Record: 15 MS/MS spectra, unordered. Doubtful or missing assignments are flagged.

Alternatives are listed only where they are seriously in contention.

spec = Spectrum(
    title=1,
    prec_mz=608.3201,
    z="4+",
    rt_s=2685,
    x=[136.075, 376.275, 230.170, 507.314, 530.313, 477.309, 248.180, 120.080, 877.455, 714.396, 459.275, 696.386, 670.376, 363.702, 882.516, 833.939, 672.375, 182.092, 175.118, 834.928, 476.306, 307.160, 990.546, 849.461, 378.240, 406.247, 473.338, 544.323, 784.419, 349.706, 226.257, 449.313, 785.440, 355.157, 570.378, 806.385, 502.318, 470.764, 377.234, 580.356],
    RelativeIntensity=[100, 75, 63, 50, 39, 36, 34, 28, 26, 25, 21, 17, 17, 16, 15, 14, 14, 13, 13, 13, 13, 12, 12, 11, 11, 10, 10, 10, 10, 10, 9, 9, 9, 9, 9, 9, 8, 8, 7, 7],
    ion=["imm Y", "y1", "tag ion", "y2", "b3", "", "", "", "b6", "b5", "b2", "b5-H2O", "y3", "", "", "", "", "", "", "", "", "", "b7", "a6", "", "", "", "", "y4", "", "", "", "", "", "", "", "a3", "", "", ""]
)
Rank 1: (tmt)-TQAPSYLQQN(deam)GVQNYMK(tmt) with an M+1 precursor [medium]

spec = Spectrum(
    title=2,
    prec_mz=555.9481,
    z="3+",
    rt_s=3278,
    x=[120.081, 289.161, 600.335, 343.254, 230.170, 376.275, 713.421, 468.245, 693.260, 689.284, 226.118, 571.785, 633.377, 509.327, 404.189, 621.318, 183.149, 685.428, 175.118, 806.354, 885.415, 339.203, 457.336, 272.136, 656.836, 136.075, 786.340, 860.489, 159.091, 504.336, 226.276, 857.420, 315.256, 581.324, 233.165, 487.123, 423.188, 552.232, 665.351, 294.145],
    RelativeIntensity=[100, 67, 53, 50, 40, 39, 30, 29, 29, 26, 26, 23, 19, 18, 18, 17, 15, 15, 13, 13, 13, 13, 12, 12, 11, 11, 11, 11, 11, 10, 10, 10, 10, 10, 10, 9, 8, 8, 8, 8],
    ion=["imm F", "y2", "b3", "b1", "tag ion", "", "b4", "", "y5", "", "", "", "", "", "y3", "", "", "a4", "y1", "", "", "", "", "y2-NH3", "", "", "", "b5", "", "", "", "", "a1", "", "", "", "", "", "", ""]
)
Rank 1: (tmt)-LPC(cam)IFIC(cam)EN(deam)NR [high]

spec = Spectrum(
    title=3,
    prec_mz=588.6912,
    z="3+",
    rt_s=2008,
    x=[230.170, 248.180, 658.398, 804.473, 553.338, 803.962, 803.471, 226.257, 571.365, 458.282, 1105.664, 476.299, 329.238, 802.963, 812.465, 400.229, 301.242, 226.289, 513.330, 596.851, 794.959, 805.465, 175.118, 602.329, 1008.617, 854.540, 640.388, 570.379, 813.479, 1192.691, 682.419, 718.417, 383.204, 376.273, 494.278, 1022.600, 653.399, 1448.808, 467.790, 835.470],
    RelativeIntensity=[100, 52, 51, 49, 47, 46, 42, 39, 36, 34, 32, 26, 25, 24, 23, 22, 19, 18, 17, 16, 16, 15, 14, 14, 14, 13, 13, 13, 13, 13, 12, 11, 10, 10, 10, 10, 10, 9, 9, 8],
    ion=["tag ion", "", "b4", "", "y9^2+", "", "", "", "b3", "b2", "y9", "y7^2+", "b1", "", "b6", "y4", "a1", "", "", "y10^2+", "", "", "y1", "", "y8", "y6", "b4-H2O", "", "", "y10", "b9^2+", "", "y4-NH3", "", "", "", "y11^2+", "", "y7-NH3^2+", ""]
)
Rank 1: (tmt)-VELSPGPPK(tmt)PAGR with an M+1 precursor [high]

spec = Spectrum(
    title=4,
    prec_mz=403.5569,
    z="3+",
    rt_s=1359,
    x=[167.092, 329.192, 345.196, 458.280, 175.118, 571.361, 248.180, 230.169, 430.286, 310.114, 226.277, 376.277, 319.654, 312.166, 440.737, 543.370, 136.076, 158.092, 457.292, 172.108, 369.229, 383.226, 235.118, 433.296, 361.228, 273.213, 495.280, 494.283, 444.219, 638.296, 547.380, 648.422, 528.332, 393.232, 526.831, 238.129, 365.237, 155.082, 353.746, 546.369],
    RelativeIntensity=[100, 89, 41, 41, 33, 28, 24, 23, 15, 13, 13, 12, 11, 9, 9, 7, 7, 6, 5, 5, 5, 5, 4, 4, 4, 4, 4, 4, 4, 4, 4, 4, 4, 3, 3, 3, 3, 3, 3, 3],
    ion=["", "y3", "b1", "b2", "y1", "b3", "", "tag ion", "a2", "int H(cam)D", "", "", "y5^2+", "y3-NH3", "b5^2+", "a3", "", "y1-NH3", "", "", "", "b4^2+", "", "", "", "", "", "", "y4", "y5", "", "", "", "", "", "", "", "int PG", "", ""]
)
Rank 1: (tmt)-DIIH(cam)DPGR [fairly high]

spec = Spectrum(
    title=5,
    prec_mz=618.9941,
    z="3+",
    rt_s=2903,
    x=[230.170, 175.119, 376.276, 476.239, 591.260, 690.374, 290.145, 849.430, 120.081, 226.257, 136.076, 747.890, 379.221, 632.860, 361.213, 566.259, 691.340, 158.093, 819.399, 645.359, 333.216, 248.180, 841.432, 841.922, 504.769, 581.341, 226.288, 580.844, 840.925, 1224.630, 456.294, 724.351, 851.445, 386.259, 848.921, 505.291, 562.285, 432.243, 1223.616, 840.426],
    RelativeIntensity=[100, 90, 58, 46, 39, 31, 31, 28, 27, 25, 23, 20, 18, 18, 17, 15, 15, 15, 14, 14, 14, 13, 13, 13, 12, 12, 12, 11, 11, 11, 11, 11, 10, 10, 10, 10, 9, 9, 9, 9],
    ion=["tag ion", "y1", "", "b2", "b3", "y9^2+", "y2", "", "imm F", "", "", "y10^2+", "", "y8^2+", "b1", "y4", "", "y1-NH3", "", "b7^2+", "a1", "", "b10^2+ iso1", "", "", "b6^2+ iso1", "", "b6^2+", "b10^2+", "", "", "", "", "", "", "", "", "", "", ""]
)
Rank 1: (tmt)-MN(deam)DIVK(tmt)EFEDR [high]

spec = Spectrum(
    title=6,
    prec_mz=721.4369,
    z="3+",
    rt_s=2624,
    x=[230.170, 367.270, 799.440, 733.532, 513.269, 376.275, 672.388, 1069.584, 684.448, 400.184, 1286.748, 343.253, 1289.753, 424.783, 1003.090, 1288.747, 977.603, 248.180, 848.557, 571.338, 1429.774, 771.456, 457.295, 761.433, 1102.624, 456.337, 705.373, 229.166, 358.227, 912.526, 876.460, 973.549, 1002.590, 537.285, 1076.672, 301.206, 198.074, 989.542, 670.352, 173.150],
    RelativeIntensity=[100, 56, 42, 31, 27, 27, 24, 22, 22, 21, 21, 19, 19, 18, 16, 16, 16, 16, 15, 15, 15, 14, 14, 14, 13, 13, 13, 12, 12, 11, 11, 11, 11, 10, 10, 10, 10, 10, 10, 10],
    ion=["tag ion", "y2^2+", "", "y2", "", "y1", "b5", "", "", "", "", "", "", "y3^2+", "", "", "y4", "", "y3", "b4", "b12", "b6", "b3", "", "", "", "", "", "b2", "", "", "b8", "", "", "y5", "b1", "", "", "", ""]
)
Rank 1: (tmt)-AGVNTVTTLVEN(deam)K(tmt)K(tmt) [high]

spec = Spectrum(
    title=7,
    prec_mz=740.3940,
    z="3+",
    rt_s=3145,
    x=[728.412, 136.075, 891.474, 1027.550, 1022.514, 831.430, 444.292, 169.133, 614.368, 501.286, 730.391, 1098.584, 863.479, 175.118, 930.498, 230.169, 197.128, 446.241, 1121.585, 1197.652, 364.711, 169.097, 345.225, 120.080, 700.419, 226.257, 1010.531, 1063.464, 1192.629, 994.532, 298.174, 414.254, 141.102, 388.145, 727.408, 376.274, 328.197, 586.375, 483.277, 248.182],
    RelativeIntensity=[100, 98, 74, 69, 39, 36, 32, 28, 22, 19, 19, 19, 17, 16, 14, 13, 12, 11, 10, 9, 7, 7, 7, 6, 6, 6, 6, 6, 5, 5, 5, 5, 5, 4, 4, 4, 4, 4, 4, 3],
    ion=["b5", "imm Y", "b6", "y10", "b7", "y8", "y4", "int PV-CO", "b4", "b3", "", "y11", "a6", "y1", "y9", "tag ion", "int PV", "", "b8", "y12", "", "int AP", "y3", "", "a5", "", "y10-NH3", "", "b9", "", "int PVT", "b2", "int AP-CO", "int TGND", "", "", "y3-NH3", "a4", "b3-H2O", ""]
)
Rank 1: (tmt)-PSSINYMVAPVTGNDVGIR [high]

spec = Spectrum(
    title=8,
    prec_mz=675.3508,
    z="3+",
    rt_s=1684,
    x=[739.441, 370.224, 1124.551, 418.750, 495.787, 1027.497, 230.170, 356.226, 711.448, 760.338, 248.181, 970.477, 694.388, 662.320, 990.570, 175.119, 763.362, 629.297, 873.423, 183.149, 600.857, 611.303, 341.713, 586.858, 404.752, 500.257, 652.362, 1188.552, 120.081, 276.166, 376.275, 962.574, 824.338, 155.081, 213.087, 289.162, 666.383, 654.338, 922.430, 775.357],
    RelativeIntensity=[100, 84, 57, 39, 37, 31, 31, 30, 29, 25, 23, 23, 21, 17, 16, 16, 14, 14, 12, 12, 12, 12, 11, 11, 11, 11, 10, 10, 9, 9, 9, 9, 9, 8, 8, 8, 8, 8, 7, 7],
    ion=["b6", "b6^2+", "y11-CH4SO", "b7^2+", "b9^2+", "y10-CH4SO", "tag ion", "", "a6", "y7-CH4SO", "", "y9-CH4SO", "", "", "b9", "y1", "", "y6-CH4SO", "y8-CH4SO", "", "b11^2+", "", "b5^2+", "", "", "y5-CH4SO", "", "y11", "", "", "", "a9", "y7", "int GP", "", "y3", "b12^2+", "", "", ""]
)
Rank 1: (tmt)-R(me2)GGPGGPPGPLMEQM(ox)GGR [very low]; or (tmt)-R(me2)GGPGGPPGPLM(ox)EQMGGR [very low]
Too few site-determining ions to place the modification firmly.

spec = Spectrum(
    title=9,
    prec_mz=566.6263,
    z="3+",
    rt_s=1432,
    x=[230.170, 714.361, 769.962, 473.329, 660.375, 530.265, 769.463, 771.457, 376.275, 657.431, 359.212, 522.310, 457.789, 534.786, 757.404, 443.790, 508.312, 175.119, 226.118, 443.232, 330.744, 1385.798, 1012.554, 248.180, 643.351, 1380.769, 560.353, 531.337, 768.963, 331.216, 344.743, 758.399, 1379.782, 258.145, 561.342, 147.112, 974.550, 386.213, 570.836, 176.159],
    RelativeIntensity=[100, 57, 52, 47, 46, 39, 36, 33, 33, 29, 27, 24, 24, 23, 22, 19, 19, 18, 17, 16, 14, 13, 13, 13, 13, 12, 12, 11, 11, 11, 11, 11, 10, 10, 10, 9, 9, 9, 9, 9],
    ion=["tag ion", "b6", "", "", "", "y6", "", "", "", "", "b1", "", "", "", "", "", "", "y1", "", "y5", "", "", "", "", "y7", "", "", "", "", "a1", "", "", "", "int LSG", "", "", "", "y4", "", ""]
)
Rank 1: (tmt)-EPGSGGPQNLSGPGGR with an M+2 precursor [high]

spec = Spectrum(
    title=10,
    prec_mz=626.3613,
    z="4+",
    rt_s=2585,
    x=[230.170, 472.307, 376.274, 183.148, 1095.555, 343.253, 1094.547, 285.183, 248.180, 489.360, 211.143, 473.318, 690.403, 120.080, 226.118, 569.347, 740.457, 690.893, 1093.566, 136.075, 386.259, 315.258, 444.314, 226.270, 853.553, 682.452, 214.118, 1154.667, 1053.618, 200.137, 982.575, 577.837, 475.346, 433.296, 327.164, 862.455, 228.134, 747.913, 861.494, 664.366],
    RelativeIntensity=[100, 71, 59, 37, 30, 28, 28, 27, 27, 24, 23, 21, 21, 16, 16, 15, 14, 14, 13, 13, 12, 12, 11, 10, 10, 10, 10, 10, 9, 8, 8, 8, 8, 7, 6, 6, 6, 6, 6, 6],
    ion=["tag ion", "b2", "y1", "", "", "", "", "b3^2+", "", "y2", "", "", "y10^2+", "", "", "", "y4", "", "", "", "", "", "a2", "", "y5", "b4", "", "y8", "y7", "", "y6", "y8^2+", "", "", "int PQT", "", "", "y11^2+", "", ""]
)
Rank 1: NK(tmt)PIVNIDPQTAELNHLK(tmt) [fairly high]

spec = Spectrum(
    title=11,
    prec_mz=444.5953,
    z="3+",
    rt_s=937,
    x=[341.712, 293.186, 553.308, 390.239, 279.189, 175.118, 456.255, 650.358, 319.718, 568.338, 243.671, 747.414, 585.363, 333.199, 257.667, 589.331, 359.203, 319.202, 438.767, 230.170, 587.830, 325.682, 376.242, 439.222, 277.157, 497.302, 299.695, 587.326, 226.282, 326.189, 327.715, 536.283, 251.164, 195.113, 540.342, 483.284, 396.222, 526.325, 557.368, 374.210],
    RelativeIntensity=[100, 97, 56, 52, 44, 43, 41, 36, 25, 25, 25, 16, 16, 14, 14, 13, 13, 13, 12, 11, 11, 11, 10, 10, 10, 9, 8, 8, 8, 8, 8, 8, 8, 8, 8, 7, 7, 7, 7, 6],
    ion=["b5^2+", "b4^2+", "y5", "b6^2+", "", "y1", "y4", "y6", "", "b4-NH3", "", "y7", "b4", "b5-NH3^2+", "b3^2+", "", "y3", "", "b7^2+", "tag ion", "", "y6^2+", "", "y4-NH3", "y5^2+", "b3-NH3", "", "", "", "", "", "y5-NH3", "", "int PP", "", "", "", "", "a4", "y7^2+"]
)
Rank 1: (tmt)-GR(me)GAPPPPPSR [fairly high]

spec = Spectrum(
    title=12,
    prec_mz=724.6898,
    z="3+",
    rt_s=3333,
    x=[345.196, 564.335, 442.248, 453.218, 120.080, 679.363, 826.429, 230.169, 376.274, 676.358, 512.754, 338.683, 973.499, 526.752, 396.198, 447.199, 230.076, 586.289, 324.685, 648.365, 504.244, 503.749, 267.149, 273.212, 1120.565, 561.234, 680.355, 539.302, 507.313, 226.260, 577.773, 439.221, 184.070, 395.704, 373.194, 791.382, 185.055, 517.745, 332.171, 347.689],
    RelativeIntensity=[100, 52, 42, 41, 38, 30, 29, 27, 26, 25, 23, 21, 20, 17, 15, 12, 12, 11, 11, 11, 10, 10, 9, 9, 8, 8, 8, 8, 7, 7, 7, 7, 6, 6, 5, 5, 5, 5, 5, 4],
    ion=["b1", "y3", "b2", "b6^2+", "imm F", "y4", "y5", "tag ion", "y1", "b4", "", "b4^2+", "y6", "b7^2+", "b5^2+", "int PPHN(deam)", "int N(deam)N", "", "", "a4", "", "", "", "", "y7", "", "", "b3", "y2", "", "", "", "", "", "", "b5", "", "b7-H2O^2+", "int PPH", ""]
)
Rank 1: (tmt)-DPPHN(deam)NFFFFDGMK(tmt) [fairly high]; or (tmt)-DPPHNN(deam)FFFFDGMK(tmt) [very low]
Too few site-determining ions to place the modification firmly.

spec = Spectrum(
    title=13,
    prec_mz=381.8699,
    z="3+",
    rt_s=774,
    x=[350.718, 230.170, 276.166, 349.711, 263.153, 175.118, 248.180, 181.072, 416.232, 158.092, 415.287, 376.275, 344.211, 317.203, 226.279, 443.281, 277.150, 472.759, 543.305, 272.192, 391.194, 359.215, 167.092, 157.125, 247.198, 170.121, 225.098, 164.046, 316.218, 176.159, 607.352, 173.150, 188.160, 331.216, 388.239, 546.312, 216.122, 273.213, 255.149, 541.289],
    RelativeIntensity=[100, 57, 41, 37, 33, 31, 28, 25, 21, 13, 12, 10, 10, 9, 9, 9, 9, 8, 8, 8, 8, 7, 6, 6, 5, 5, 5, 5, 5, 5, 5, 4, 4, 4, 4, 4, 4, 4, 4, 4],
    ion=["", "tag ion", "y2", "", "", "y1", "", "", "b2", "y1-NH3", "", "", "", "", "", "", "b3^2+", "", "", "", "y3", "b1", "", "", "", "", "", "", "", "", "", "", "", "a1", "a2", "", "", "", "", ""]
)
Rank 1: (tmt)-EGHSIN(deam)TR [high]

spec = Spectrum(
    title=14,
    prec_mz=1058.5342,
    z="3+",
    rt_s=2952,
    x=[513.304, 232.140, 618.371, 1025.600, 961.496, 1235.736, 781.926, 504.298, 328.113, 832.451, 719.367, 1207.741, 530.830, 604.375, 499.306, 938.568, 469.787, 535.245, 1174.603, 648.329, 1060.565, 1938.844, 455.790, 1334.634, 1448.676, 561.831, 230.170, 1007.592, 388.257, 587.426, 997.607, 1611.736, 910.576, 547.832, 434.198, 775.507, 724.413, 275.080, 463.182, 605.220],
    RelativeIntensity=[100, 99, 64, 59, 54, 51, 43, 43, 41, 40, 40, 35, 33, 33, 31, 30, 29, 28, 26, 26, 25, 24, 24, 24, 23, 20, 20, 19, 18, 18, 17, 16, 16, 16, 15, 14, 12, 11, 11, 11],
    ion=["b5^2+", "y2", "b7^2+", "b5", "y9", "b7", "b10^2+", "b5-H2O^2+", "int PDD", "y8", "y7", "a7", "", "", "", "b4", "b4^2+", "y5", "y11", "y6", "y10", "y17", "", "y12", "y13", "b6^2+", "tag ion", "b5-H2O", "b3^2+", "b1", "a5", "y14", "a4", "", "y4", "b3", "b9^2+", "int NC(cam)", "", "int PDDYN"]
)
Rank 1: (tmt)-K(tmt)STYSPLPDDYNC(cam)NVELALTSDGR [high]

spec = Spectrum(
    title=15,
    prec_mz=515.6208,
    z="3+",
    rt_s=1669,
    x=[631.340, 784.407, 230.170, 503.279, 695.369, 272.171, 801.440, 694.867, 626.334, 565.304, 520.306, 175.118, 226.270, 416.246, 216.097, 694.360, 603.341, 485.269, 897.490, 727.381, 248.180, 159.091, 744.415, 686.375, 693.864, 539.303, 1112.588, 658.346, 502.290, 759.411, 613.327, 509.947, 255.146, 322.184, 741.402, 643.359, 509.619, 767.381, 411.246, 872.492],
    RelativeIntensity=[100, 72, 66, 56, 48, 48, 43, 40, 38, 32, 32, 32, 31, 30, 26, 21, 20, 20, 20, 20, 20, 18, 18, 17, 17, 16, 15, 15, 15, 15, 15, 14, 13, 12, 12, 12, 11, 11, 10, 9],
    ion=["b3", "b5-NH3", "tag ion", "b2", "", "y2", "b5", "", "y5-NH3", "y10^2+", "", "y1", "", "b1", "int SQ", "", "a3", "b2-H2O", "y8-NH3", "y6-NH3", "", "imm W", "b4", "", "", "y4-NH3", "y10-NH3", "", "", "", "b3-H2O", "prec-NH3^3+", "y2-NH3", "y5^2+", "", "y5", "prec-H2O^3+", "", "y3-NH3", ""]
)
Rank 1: (tmt)-WSQLGTSQRPR [high]

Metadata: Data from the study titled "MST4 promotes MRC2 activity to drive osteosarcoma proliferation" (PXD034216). The specimen is from Homo sapiens. Recorded for this sample: strain: SaOS-2; material: osteosarcoma cells; tmt mix: MST4 overexpression and empty vector control, three replicates each. The peptides result from digestion with trypsin. Which instrument and fragmentation? Orbitrap Fusion and HCD.